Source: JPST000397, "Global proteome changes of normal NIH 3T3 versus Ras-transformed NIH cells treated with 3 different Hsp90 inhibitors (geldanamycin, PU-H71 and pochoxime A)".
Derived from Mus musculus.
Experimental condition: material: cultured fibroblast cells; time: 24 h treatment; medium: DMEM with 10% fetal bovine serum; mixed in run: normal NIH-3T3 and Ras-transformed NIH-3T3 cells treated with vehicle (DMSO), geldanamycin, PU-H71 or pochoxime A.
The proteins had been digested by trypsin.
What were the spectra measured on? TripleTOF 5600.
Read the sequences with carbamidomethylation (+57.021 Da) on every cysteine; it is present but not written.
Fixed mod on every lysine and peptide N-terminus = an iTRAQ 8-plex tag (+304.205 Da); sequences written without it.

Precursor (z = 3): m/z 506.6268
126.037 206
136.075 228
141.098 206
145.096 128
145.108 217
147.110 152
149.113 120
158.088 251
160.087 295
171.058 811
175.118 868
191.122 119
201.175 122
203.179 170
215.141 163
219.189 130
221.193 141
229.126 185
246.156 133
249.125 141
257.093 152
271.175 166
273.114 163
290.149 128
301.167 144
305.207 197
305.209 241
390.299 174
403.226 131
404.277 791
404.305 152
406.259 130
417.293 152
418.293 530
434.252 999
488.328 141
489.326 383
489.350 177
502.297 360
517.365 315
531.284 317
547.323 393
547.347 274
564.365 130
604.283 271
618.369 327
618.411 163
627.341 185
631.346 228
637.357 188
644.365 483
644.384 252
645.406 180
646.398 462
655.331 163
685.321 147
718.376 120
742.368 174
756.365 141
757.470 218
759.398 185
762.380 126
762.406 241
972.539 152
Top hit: VLELQEVIDR (0.90)
Modified residues: only the fixed ones
Elemental formula: C60[13C]7H116N17[15N]O21
Error: -12.0 ppm
Explained intensity: 26%
Bonds covered: 9 of 9
Source protein: Liprin-alpha 1 (Ppfia1, B8QI33)
Protein positions: 251-260
Observed mass: 1516.859 Da
Residues the ladder does not order: none
Peak labels: 175.118: y1, 273.114: y2-NH3, 290.149: y2, 305.209: cleaved tag, 403.226: y3, 404.277: b1, 502.297: y4, 517.365: b2, 618.411: a3, 631.346: y5, 646.398: b3, 742.368: y6-NH3, 759.398: y6